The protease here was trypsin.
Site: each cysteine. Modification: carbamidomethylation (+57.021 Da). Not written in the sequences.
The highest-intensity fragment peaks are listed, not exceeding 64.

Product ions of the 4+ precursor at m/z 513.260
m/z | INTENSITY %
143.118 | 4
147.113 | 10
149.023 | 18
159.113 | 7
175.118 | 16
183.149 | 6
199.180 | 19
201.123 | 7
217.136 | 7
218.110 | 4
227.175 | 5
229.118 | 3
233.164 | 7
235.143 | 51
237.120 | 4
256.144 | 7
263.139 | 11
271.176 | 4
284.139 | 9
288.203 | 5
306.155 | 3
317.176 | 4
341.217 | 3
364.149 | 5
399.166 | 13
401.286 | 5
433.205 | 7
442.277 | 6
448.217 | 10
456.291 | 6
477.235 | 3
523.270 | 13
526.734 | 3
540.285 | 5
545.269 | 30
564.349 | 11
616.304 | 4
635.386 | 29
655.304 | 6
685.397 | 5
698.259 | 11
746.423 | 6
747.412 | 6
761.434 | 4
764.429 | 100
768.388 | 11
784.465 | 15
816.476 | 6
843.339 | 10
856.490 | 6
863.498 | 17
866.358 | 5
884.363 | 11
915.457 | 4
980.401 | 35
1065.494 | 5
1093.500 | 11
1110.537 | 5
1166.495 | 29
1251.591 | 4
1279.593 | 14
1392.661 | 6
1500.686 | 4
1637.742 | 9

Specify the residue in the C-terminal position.
Lysine, written K.

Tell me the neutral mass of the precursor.
2049.011 Da, where the mass equals 4 times (m/z − 1.00728).

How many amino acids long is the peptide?
Peptide length = 17 residues.

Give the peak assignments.
y1+ = 147.113, y3+ = 448.217, y4+ = 545.269, y12+ = 1500.686, y13+ = 1637.742, b2+ = 227.175, b9+ = 1110.537, b12+ = 1392.661, b9-NH3+ = 1093.500, a2+ = 199.180

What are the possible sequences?
LISVHCERDPANIPWDK
P(correct): 99%

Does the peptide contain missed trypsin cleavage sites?
1 in total, after R8.

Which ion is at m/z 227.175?
The ion at m/z 227.175 is b2+, corresponding to the first 2 residues (LI), charge 1+.

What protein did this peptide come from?
Glyceraldehyde-3-phosphate dehydrogenase (P20287), residues 73 to 89; number of other genes with the same peptide: 1.